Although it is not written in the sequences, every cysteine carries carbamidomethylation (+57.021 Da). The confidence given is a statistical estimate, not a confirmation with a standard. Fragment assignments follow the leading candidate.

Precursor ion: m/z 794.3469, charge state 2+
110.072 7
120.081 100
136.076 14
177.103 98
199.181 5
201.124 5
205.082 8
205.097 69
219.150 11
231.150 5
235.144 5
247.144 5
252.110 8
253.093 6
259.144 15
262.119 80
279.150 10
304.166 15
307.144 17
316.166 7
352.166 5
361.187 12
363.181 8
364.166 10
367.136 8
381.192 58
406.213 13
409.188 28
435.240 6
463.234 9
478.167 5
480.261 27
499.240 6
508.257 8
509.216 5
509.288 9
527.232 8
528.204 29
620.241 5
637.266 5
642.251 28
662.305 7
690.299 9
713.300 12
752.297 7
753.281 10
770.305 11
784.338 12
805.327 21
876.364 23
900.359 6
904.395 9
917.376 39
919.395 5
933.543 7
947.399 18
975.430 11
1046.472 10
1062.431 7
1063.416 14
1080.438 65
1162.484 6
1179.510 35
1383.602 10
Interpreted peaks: 205.082 -> y2 | 528.204 -> y5 | 642.251 -> y6 | 770.305 -> y7 | 917.376 -> y8 | 1080.438 -> y9 | 1179.510 -> y10 | 205.097 -> b2 | 262.119 -> b3 | 409.188 -> b4 | 508.257 -> b5 | 1383.602 -> b12 | 752.297 -> y7-18 | 753.281 -> y7-17 | 1062.431 -> y9-18 | 1063.416 -> y9-17 | 1162.484 -> y10-17 | 177.103 -> a2 | 381.192 -> a4 | 480.261 -> a5 | 219.150 -> internal FV-28 | 247.144 -> internal FV | 252.110 -> internal NH | 253.093 -> internal HD | 304.166 -> internal GFV | 352.166 -> internal FGF | 367.136 -> internal NHD | 110.072 -> imm(H) | 120.081 -> imm(F) | 136.076 -> imm(Y)
Ranked matches:
- GFGFVYFQNHDAAD [99%]
Formula: C74H94N18O22; Calculated mass: 1586.6790 Da; Share of listed intensity explained: 72%; Backbone bonds with an ion: 9 of 13; Protein match: Heterogeneous nuclear ribonucleoprotein A0 (HNRNPA0, Q13151); Measured neutral mass: 1586.679 Da

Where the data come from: The specimen is from Homo sapiens. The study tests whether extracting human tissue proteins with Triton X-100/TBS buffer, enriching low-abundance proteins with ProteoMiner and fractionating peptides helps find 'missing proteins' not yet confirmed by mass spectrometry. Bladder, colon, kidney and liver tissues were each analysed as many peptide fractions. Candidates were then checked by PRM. The sample: material: bladder tissue; method: LC-MS/MS, Q Exactive HF. The fragments were produced by HCD.